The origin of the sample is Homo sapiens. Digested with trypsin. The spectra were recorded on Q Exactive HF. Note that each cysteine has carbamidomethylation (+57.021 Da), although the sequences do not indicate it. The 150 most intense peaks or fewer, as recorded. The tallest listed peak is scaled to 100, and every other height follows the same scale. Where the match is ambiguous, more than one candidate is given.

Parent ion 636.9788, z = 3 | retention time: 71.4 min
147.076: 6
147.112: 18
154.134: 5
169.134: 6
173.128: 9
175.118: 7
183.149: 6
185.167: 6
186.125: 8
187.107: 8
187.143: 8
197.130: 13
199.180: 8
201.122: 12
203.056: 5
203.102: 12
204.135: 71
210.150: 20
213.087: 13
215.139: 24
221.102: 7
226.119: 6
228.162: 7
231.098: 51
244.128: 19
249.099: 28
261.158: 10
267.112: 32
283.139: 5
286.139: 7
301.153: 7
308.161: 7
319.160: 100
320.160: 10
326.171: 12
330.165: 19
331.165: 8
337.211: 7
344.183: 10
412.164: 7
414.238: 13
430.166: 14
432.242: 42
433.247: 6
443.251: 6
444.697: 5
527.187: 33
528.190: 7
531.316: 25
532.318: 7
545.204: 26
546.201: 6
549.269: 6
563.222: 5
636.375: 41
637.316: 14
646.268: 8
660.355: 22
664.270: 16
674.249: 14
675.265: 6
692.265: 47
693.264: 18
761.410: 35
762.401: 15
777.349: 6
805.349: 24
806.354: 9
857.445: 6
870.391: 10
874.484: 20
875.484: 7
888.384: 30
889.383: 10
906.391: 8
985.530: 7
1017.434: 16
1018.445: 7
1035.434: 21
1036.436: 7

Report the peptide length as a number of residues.
Number of residues: 16.

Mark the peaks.
319.16  y3
204.14  y2
231.10  TE internal
692.27  b5
432.24  y4
761.41  y7
527.19  b4-H2O
267.11  b2
888.38  b7-H2O
249.10  b2-H2O
545.20  b4
531.32  y5
215.14  LT internal
805.35  b6
660.36  y6
1035.43  b8
874.48  y8
330.17  TEV internal
693.26  b5 13C
147.11  y1
1017.43  b8-H2O
664.27  a5
674.25  b5-H2O
430.17  b3
197.13  LT-H2O internal
213.09  TE-H2O internal
326.17  LTE-H2O internal
203.10  TE-CO internal
889.38  b7-H2O 13C
261.16  FL internal
344.18  LTE internal
320.16  y3 13C
806.35  b6 13C
906.39  b7
187.14  LT-CO internal
186.13  y2-H2O
187.11  y2-NH3
331.17  TEV internal 13C
1018.45  b8-H2O 13C
875.48  y8 13C
532.32  y5 13C
1036.44  b8 13C
528.19  b4-H2O 13C
985.53  y9-H2O
412.16  b3-H2O
286.14  LN(+0.98)G internal
433.25  y4 13C
777.35  a6
857.45  y8-NH3
443.25  LTEV internal
444.70  b7-H2O 2+
563.22  HYDF internal

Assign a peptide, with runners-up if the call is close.
1) EHYDFLTELTEVLN(+0.98)GK (0.99)

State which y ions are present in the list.
y1, y2, y3, y4, y5, y6, y7 and y8.

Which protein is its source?
Metalloreductase STEAP4 (STEAP4, Q687X5), residues 84 to 99.